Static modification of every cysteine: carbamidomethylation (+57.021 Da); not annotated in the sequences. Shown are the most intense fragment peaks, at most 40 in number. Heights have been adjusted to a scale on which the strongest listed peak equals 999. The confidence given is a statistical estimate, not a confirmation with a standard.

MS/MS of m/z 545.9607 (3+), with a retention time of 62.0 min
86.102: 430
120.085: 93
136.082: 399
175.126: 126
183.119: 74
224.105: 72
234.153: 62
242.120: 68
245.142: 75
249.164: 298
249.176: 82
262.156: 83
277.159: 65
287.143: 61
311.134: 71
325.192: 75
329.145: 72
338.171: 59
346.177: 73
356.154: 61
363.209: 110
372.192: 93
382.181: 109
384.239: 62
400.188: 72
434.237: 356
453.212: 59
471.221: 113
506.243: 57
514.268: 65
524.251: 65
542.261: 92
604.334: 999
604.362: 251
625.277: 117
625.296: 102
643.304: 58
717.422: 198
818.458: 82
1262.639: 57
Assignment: YLPSGSAAATIGLATSR (prob. 99%)
Precursor error: -1.5 ppm | Matched intensity: 49% | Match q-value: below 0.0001 | Residues the ladder does not order: Y1-L2, S4-A9, G12-L13
Peak identities:
- y6, 604.334
- y4, 434.237
- a2, 249.164
- y7, 717.422
- y1, 175.126
- int PSGSAA, 471.221
- y3, 363.209
- y2, 262.156
- y8, 818.458
- y3-NH3, 346.177
- int PSGSA, 400.188
- int PSGS, 329.145
- b2, 277.159
- y14, 1262.639

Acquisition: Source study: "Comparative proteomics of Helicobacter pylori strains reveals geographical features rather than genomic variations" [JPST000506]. Conditions of this sample: organism: Helicobacter pylori. Proteins were digested with trypsin.